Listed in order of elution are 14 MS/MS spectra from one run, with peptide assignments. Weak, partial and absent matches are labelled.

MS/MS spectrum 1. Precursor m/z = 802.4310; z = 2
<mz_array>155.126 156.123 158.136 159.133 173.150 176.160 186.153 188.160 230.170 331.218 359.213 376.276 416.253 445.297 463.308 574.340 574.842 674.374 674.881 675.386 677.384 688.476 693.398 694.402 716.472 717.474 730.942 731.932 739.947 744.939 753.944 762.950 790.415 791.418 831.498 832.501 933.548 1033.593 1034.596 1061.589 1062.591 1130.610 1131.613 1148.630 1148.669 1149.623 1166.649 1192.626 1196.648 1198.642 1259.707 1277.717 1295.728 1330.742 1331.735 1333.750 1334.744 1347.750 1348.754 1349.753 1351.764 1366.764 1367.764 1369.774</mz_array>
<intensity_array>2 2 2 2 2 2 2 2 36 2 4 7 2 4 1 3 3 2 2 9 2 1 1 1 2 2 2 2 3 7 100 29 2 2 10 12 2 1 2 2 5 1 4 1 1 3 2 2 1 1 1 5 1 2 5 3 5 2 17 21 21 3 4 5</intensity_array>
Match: [TMT6plex]-EK[TMT6plex]DTES[Phospho]K[TMT6plex]
Reliability: 0.80
Other possibilities: [TMT6plex]-EK[TMT6plex]DT[Phospho]ESK[TMT6plex] (confidence 0.10)
Positional isomers that this scan does not fully resolve.
Species: Plasmodium falciparum
Annotated peaks (first sequence): 230.170 -> intact tag, 331.218 -> a1, 359.213 -> b1, 376.276 -> y1, 445.297 -> y2-H3PO4, 574.340 -> y3-H3PO4, 675.386 -> y4-H3PO4, 688.476 -> a2, 716.472 -> b2, 790.415 -> y5-H3PO4, 831.498 -> b3, 1033.593 -> a5, 1061.589 -> b5, 1130.610 -> b6-H3PO4

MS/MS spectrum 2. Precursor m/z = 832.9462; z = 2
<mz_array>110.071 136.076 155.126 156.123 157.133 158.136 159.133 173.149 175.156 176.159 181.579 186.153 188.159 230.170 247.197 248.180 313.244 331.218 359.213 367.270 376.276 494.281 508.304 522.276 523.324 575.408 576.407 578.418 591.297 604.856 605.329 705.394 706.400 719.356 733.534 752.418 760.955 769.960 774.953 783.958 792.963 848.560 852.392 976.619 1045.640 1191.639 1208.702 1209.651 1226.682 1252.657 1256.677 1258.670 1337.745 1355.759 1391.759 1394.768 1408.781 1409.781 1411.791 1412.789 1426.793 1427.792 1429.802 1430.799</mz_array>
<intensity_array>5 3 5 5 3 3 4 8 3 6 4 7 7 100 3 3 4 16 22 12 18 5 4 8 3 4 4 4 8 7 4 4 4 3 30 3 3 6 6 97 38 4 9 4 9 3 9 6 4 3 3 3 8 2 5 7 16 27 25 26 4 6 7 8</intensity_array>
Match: [TMT6plex]-EYS[Phospho]QDK[TMT6plex]K[TMT6plex]
Reliability: 0.99
Error: -0.7 ppm; Species: Plasmodium falciparum
Annotated peaks: 136.076 -> immonium Y, 230.170 -> intact tag, 331.218 -> a1, 359.213 -> b1, 376.276 -> y1, 494.281 -> a2, 522.276 -> b2, 523.324 -> y5-H3PO4(2+), 591.297 -> b3-H3PO4, 604.856 -> y6-H3PO4(2+), 719.356 -> b4-H3PO4, 733.534 -> y2, 783.958 -> parent-H3PO4(2+), 848.560 -> y3, 976.619 -> y4, 1045.640 -> y5-H3PO4, 1191.639 -> b6-H3PO4, 1208.702 -> y6-H3PO4

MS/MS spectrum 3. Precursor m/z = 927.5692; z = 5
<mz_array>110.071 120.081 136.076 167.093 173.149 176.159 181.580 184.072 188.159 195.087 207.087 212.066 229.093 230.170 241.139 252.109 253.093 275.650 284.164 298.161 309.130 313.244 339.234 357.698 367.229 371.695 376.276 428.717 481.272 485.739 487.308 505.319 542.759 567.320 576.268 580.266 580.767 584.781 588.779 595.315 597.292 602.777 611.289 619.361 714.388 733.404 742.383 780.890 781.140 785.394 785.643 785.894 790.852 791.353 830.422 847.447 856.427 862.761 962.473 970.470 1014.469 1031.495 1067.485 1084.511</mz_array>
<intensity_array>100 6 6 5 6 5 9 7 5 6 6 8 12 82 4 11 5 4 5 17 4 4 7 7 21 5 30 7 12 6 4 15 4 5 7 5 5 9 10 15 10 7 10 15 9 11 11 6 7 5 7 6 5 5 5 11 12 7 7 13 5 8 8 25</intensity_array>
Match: [TMT6plex]-HNNFNNNHMNNYNGHNNNNNDDDDNGDHS[Phospho]DNNNEK[TMT6plex]
Reliability: 0.98
Error: -1.1 ppm; Species: Plasmodium falciparum
Annotated peaks: 110.071 -> immonium H, 120.081 -> immonium F, 136.076 -> immonium Y, 167.093 -> internal GH-CO, 195.087 -> internal GH, 229.093 -> internal NN, 230.170 -> intact tag, 241.139 -> b2(2+), 252.109 -> internal NH, 253.093 -> internal DH, 298.161 -> b3(2+), 309.130 -> internal NGH, 339.234 -> a1, 367.229 -> b1, 371.695 -> b4(2+), 376.276 -> y1, 428.717 -> b5(2+), 481.272 -> b2, 485.739 -> b6(2+), 487.308 -> y2-H2O, 505.319 -> y2, 542.759 -> b7(2+), 567.320 -> a3, 584.781 -> y8-H3PO4(2+), 595.315 -> b3, 602.777 -> b8-NH3(2+), 611.289 -> b8(2+), 619.361 -> y3, 714.388 -> a4, 733.404 -> y4, 742.383 -> b4, 790.852 -> b11(2+), 791.353 -> b11(2+) 13C, 830.422 -> y5-NH3, 847.447 -> y5, 856.427 -> b5, 962.473 -> y6, 970.470 -> b6, 1031.495 -> y7-H3PO4, 1067.485 -> b7-NH3, 1084.511 -> b7

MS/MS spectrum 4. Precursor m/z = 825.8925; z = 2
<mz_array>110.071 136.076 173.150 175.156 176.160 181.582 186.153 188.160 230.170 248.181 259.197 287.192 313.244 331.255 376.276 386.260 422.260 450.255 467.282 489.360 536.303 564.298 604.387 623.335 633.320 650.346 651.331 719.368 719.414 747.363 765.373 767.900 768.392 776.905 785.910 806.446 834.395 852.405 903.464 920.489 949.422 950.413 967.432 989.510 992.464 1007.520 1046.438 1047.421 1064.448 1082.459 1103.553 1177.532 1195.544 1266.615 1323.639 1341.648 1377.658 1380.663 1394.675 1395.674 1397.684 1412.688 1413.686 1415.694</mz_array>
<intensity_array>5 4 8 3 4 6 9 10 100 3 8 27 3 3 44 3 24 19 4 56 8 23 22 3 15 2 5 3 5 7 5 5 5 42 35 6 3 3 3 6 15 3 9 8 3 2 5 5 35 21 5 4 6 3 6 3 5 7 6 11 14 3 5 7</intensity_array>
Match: [TMT6plex]-GYNS[Phospho]NSDDIK[TMT6plex]
Reliability: 0.95
Other possibilities: [TMT6plex]-GYNSNS[Phospho]DDIK[TMT6plex] (confidence 0.05)
Positional isomers that this scan does not fully resolve.
Error: +0.0 ppm; Species: Plasmodium falciparum
Annotated peaks (first sequence): 136.076 -> immonium Y, 230.170 -> intact tag, 259.197 -> a1, 287.192 -> b1, 376.276 -> y1, 422.260 -> a2, 450.255 -> b2, 489.360 -> y2, 536.303 -> a3, 564.298 -> b3, 604.387 -> y3, 633.320 -> b4-H3PO4, 719.414 -> y4, 747.363 -> b5-H3PO4, 776.905 -> parent-H3PO4(2+), 806.446 -> y5, 834.395 -> b6-H3PO4, 903.464 -> y6-NH3, 920.489 -> y6, 949.422 -> b7-H3PO4, 989.510 -> y7-H3PO4, 1064.448 -> b8-H3PO4, 1103.553 -> y8-H3PO4, 1177.532 -> b9-H3PO4, 1266.615 -> y9-H3PO4

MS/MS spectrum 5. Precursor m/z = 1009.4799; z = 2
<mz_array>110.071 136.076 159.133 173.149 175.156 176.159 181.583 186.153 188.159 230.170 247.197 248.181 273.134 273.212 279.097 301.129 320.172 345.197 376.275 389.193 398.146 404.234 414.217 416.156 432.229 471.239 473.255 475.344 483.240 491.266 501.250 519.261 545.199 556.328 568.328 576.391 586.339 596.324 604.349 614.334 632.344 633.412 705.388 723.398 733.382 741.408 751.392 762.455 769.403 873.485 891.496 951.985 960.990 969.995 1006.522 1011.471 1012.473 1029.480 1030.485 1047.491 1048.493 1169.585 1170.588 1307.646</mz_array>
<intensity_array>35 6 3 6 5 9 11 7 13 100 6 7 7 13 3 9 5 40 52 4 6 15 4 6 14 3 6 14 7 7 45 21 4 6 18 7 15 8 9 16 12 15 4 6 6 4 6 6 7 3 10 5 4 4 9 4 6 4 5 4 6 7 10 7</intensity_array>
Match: [TMT6plex]-DSSIHY[Phospho]DEEGTVK[TMT6plex]
Reliability: 0.75
Other possibilities: [TMT6plex]-DSS[Phospho]IHYDEEGTVK[TMT6plex] (confidence 0.25)
Positional isomers that this scan does not fully resolve.
Species: Plasmodium falciparum
Annotated peaks (first sequence): 110.071 -> immonium H, 136.076 -> immonium Y, 230.170 -> intact tag, 345.197 -> b1, 376.275 -> y1, 404.234 -> a2, 414.217 -> b2-H2O, 432.229 -> b2, 475.344 -> y2, 491.266 -> a3, 501.250 -> b3-H2O, 519.261 -> b3, 576.391 -> y3, 604.349 -> a4, 614.334 -> b4-H2O, 632.344 -> b4, 633.412 -> y4, 741.408 -> a5, 751.392 -> b5-H2O, 762.455 -> y5, 769.403 -> b5, 873.485 -> y6-H2O, 891.496 -> y6, 1006.522 -> y7

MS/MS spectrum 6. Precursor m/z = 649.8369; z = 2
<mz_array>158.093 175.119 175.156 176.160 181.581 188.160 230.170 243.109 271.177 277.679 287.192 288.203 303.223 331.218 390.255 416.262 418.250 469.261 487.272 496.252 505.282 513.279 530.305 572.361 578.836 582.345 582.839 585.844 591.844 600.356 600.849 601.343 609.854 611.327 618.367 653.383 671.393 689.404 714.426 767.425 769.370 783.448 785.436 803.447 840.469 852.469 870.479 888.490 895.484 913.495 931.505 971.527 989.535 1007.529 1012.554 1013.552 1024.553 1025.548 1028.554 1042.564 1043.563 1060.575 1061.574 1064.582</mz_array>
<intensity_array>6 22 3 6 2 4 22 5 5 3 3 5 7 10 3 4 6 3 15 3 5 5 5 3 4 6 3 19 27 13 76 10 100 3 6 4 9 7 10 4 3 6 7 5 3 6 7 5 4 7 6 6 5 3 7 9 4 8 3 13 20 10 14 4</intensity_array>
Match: [TMT6plex]-TSS[Phospho]LANQIR
Reliability: 0.99
Error: -0.1 ppm; Species: Plasmodium falciparum
Annotated peaks: 158.093 -> y1-NH3, 175.119 -> y1, 230.170 -> intact tag, 271.177 -> y2-NH3, 288.203 -> y2, 303.223 -> a1, 331.218 -> b1, 390.255 -> a2, 416.262 -> y3, 418.250 -> b2, 487.272 -> b3-H3PO4, 513.279 -> y4-NH3, 530.305 -> y4, 600.356 -> b4-H3PO4, 600.849 -> parent-H3PO4(2+), 601.343 -> y5, 671.393 -> b5-H3PO4, 714.426 -> y6, 769.370 -> b5, 783.448 -> y7-H3PO4, 785.436 -> b6-H3PO4, 870.479 -> y8-H3PO4, 913.495 -> b7-H3PO4

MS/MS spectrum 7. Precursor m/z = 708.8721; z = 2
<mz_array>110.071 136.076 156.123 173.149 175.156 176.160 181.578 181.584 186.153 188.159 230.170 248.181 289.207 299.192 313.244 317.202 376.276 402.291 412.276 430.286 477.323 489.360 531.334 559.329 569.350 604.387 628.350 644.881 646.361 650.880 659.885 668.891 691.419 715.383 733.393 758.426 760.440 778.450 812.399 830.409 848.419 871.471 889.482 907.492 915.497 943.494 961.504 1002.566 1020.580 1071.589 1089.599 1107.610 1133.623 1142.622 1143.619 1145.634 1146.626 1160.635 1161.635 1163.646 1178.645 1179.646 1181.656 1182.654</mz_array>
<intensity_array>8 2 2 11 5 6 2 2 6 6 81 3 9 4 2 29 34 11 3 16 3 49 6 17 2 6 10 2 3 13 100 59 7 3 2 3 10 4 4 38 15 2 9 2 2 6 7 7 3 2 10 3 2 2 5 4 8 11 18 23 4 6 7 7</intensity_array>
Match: [TMT6plex]-SLES[Phospho]SDIK[TMT6plex]
Reliability: 0.60
Other possibilities: [TMT6plex]-SLESS[Phospho]DIK[TMT6plex] (confidence 0.35)
Positional isomers that this scan does not fully resolve.
Species: Plasmodium falciparum
Annotated peaks (first sequence): 230.170 -> intact tag, 289.207 -> a1, 317.202 -> b1, 376.276 -> y1, 402.291 -> a2, 412.276 -> b2-H2O, 430.286 -> b2, 489.360 -> y2, 531.334 -> a3, 559.329 -> b3, 604.387 -> y3, 628.350 -> b4-H3PO4, 659.885 -> parent-H3PO4(2+), 691.419 -> y4, 715.383 -> b5-H3PO4, 760.440 -> y5-H3PO4, 830.409 -> b6-H3PO4, 889.482 -> y6-H3PO4, 943.494 -> b7-H3PO4, 1002.566 -> y7-H3PO4

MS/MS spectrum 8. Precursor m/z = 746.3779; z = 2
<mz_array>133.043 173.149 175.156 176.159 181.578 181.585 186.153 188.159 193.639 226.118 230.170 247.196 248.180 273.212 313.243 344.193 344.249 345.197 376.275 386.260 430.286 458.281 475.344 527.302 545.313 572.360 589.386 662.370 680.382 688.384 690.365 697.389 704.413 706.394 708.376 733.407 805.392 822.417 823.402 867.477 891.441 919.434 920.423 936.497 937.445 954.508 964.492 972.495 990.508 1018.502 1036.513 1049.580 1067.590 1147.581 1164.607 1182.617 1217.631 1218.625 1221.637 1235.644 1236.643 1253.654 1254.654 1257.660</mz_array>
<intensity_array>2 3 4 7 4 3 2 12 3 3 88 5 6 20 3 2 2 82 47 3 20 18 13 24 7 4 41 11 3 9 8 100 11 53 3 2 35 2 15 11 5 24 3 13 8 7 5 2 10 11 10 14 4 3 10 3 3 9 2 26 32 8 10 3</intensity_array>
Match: [TMT6plex]-DIS[Phospho]YDNVK[TMT6plex]
Reliability: 0.99
Error: -0.8 ppm; Species: Plasmodium falciparum
Annotated peaks: 230.170 -> intact tag, 344.193 -> y4-NH3(2+), 345.197 -> b1, 376.275 -> y1, 430.286 -> a2, 458.281 -> b2, 475.344 -> y2, 527.302 -> b3-H3PO4, 572.360 -> y3-NH3, 589.386 -> y3, 690.365 -> b4-H3PO4, 697.389 -> parent-H3PO4(2+), 704.413 -> y4, 805.392 -> b5-H3PO4, 867.477 -> y5, 919.434 -> b6-H3PO4, 936.497 -> y6-H3PO4, 1018.502 -> b7-H3PO4, 1049.580 -> y7-H3PO4

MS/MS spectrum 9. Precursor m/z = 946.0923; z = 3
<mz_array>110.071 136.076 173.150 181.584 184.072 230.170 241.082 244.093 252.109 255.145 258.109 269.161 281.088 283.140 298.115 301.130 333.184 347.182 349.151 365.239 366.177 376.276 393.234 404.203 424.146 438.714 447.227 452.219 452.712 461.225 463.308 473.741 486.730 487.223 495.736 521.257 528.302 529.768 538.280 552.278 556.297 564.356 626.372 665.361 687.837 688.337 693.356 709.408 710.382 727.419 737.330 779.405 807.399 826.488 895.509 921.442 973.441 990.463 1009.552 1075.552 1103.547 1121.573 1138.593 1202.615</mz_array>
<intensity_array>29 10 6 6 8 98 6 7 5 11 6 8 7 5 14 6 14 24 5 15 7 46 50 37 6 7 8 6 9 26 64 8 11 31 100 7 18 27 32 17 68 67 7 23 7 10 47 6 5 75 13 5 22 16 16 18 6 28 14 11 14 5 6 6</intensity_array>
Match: [TMT6plex]-YYHNNS[Phospho]IVGDQENS[Phospho]VYTSK[TMT6plex]
Reliability: 0.99
Error: -0.3 ppm; Species: Plasmodium falciparum
Annotated peaks: 110.071 -> immonium H, 136.076 -> immonium Y, 230.170 -> intact tag, 244.093 -> internal DQ, 252.109 -> internal HN, 258.109 -> internal QE, 281.088 -> internal S[Phospho]I, 301.130 -> internal YH, 347.182 -> b3(2+), 365.239 -> a1, 376.276 -> y1, 393.234 -> b1, 404.203 -> b4(2+), 452.219 -> b5-H2O(2+), 452.712 -> b5-NH3(2+), 461.225 -> b5(2+), 463.308 -> y2, 495.736 -> b6-H3PO4(2+), 528.302 -> a2, 552.278 -> b7-H3PO4(2+), 556.297 -> b2, 564.356 -> y3, 665.361 -> a3, 687.837 -> b10-H3PO4(2+), 688.337 -> b10-H3PO4(2+) 13C, 693.356 -> b3, 709.408 -> y4-H2O, 727.419 -> y4, 779.405 -> a4, 807.399 -> b4, 826.488 -> y5, 895.509 -> y6-H3PO4, 921.442 -> b5, 990.463 -> b6-H3PO4, 1009.552 -> y7-H3PO4, 1103.547 -> b7-H3PO4, 1138.593 -> y8-H3PO4, 1202.615 -> b8-H3PO4

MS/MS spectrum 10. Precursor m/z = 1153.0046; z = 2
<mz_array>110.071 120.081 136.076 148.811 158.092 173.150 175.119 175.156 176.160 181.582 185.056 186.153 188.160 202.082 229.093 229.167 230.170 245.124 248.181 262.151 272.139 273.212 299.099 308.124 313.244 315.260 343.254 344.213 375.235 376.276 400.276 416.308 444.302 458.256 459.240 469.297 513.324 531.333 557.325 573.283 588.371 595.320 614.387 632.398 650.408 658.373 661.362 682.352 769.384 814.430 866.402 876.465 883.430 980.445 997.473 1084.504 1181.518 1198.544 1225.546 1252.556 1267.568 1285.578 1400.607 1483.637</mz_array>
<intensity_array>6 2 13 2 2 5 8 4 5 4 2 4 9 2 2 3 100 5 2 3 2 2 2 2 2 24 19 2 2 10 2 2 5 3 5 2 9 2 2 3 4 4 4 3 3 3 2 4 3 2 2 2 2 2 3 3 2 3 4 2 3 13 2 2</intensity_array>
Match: [TMT6plex]-ITS[Phospho]FM[Oxidation]DSNSNNSSGYISR
Reliability: 0.95
Error: +0.6 ppm; Species: Plasmodium falciparum
Annotated peaks: 120.081 -> immonium F, 136.076 -> immonium Y, 158.092 -> y1-NH3, 175.119 -> y1, 230.170 -> intact tag, 245.124 -> y2-NH3, 262.151 -> y2, 308.124 -> internal SGY, 315.260 -> a1, 343.254 -> b1, 375.235 -> y3, 416.308 -> a2, 444.302 -> b2, 513.324 -> b3-H3PO4, 595.320 -> y5, 682.352 -> y6, 769.384 -> y7, 866.402 -> y8-NH3, 883.430 -> y8, 980.445 -> y9-NH3, 997.473 -> y9, 1084.504 -> y10, 1181.518 -> y11-NH3, 1198.544 -> y11, 1267.568 -> y12-H2O, 1285.578 -> y12, 1400.607 -> y13, 1483.637 -> y14-CH4SO

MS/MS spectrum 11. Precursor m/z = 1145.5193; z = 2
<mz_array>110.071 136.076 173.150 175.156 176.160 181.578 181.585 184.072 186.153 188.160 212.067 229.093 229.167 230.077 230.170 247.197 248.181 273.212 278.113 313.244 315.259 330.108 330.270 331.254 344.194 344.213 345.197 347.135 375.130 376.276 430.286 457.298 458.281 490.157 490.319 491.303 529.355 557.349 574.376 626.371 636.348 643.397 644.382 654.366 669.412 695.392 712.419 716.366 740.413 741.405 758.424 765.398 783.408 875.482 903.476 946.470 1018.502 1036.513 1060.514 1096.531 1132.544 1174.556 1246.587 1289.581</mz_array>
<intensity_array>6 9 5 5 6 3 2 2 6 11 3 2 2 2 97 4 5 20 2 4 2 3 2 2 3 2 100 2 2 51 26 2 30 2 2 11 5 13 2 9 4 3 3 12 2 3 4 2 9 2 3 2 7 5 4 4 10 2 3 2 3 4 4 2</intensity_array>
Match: [TMT6plex]-DIVS[Phospho]NYDNNYEYDK[TMT6plex]
Reliability: 0.99
Error: -0.2 ppm; Species: Plasmodium falciparum
Annotated peaks: 136.076 -> immonium Y, 229.093 -> internal NN, 230.077 -> internal DN, 230.170 -> intact tag, 278.113 -> internal NY, 345.197 -> b1, 376.276 -> y1, 430.286 -> a2, 458.281 -> b2, 491.303 -> y2, 529.355 -> a3, 557.349 -> b3, 626.371 -> b4-H3PO4, 654.366 -> y3, 740.413 -> b5-H3PO4, 765.398 -> y4-H2O, 783.408 -> y4, 903.476 -> b6-H3PO4, 946.470 -> y5, 1018.502 -> b7-H3PO4, 1060.514 -> y6, 1096.531 -> parent-H3PO4(2+), 1132.544 -> b8-H3PO4, 1174.556 -> y7, 1246.587 -> b9-H3PO4, 1289.581 -> y8

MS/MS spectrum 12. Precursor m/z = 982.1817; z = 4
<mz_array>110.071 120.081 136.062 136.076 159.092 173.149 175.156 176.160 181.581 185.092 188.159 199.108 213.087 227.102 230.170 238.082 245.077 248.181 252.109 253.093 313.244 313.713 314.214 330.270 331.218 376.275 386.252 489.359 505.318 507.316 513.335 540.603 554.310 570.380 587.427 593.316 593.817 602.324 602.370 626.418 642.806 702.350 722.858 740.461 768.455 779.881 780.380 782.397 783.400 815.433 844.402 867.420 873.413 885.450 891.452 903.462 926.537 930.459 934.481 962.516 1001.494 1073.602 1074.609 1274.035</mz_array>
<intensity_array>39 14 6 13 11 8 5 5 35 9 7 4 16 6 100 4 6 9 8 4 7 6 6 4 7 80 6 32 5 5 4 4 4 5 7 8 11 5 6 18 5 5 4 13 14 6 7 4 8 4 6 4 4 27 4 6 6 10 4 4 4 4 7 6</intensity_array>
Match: [TMT6plex]-K[TMT6plex]NS[Phospho]GNEDEENEGQS[Phospho]DDEEDIFWNHLK[TMT6plex]
Reliability: 0.90
Error: +0.1 ppm; Species: Plasmodium falciparum
Annotated peaks: 110.071 -> immonium H, 120.081 -> immonium F, 159.092 -> immonium W, 230.170 -> intact tag, 313.713 -> y3(2+), 376.275 -> y1, 489.359 -> y2, 587.427 -> b1, 593.316 -> b7-H3PO4(2+), 593.817 -> b7-H3PO4(2+) 13C, 626.418 -> y3, 740.461 -> y4, 926.537 -> y5, 1073.602 -> y6

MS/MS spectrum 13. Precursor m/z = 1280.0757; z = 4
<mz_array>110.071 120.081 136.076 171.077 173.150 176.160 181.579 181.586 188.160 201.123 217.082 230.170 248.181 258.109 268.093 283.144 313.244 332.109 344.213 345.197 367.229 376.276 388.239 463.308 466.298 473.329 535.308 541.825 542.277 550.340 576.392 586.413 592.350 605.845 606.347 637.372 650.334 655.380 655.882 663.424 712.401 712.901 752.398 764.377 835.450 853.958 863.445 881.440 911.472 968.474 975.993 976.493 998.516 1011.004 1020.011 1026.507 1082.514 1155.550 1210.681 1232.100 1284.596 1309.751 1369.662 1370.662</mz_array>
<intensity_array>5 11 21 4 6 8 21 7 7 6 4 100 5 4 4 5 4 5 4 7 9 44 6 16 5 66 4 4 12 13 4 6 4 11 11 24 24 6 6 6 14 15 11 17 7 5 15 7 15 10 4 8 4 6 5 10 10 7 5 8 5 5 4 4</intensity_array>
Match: [TMT6plex]-HVK[TMT6plex]EEEVNVS[Phospho]DDESM[Oxidation]ATYFDDTSSYSDISSLNSEDSSSK[TMT6plex]
Reliability: 0.90
Error: +2.0 ppm; Species: Plasmodium falciparum
Annotated peaks: 110.071 -> immonium H, 120.081 -> immonium F, 136.076 -> immonium Y, 230.170 -> intact tag, 332.109 -> internal DES, 367.229 -> b1, 376.276 -> y1, 463.308 -> y2, 466.298 -> b2, 550.340 -> y3, 605.845 -> b6(2+), 606.347 -> b6(2+) 13C, 637.372 -> y4, 655.380 -> b7(2+), 655.882 -> b7(2+) 13C, 712.401 -> b8(2+), 712.901 -> b8(2+) 13C, 752.398 -> y5, 853.958 -> b11-H3PO4(2+), 881.440 -> y6, 911.472 -> b12-H3PO4(2+), 968.474 -> y7, 975.993 -> b13-H3PO4(2+), 976.493 -> b13-H3PO4(2+) 13C, 1082.514 -> y8, 1210.681 -> b6, 1309.751 -> b7, 1369.662 -> y11, 1370.662 -> y11 13C

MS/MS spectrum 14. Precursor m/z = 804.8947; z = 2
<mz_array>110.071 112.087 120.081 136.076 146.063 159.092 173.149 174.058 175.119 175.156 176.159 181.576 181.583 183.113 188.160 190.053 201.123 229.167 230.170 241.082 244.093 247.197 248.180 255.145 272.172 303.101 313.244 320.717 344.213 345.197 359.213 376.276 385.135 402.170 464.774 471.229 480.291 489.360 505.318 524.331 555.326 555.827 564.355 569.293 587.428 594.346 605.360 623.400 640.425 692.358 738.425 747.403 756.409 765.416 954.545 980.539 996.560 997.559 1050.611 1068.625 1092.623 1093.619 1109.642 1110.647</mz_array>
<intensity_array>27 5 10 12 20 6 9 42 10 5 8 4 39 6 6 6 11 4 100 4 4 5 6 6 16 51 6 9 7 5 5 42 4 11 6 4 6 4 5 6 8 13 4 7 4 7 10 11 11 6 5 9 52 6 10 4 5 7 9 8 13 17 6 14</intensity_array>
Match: [Acetyl]-MEVLS[Phospho]TADVLRPR
Reliability: 0.60
Other possibilities: [Acetyl]-MEVLST[Phospho]ADVLRPR (confidence 0.35)
Positional isomers that this scan does not fully resolve.
Species: Plasmodium falciparum
Annotated peaks (first sequence): 112.087 -> immonium R-NH3, 146.063 -> a1, 174.058 -> b1, 175.119 -> y1, 255.145 -> y2-NH3, 272.172 -> y2, 303.101 -> b2, 402.170 -> b3, 524.331 -> y4-NH3, 555.326 -> y10-H3PO4(2+), 623.400 -> y5-NH3, 640.425 -> y5, 738.425 -> y6-NH3, 996.560 -> y9-H3PO4, 1109.642 -> y10-H3PO4

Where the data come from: The sample comes from Plasmodium falciparum 3D7. The study examines the role of the calcium-dependent phosphatase PP7 in asexual blood-stage Plasmodium falciparum using a rapamycin-inducible DiCre gene disruption line. Schizonts from vehicle (DMSO) and rapamycin-treated PP7-HA:loxP parasites (five replicates each) were pooled into one TMT10plex set for phosphoproteomics, so each run mixes both conditions. Saponin-lysed schizont pellets, urea lysis, LysC/trypsin digestion, TMT10plex labelling and pooling, SMOAC (TiO2 then Fe-NTA) phosphopeptide enrichment, basic reversed-phase fractionation; Orbitrap Eclipse with HCD MS2 or SPS-MS3 acquisition. Recorded for this sample: strain: 3D7 DiCre PP7-HA:loxP; material: schizonts (saponin-lysed parasite pellet); medium: RPMI 1640 with Albumax II in human erythrocytes; extract: SMOAC phosphopeptide enrichment, basic reversed-phase fractionation; tmt channels: vehicle (DMSO) vs rapamycin-induced PP7 disruption, 5 each; fraction: fraction 4. Digest: trypsin. Instrument: Orbitrap Eclipse (fragmentation by HCD).